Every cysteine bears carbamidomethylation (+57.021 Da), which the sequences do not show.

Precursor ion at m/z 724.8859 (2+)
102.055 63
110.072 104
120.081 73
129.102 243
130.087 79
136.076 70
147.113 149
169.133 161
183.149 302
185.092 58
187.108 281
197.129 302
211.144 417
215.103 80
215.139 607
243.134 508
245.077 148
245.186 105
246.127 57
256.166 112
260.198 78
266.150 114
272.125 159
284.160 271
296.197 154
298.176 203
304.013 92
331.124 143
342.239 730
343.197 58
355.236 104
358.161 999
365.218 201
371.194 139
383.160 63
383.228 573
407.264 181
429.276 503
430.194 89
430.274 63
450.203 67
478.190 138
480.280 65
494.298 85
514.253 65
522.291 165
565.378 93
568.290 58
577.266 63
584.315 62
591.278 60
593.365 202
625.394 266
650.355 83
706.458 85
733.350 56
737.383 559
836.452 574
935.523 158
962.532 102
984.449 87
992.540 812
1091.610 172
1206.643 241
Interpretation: LEDVGVVSQDFIK
ID confidence: almost certain
Alternative assignments: none close
Molecular formula: C65H105N15O22
Calculated mass: 1447.7559 Da
Error: +1.0 ppm
Intensity explained: 55%
Protein match: NADH-quinone oxidoreductase subunit D (nuoD, A0AAI8MLP0)
Position in protein: 216-228
Species: Helicobacter cinaedi
Precursor neutral mass: 1447.757 Da
Order taken from the database: L1-E2
What each peak is: Imm-E 102.055; Imm-F 120.081; y1-H2O 129.102; y1-NH3 130.087; y1 147.113; VS internal 187.108; DV internal 215.103; a2 215.139; b2 243.134; ED internal 245.077; VGV internal 256.166; y2 260.198; DVG internal 272.125; SQD internal 331.124; GVVS internal 343.197; VGVV internal 355.236; b3 358.161; DVGV internal 371.194; y3 407.264; VSQD internal 430.194; SQDF internal 478.190; b5 514.253; y4 522.291; y5 650.355; y6 737.383; y7 836.452; y8 935.523; y9 992.540; y10 1091.610; y11 1206.643

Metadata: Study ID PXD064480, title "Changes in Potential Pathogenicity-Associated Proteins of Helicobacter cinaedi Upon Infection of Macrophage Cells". The sample derives from Helicobacter cinaedi CCUG 18818 = ATCC BAA-847. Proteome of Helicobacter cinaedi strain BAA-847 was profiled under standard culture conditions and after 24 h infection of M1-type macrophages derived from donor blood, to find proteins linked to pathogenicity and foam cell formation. Recorded for this sample: strain: ATCC BAA-847. Protein digestion was performed with trypsin. The experiment used Q Exactive HF as its mass spectrometer.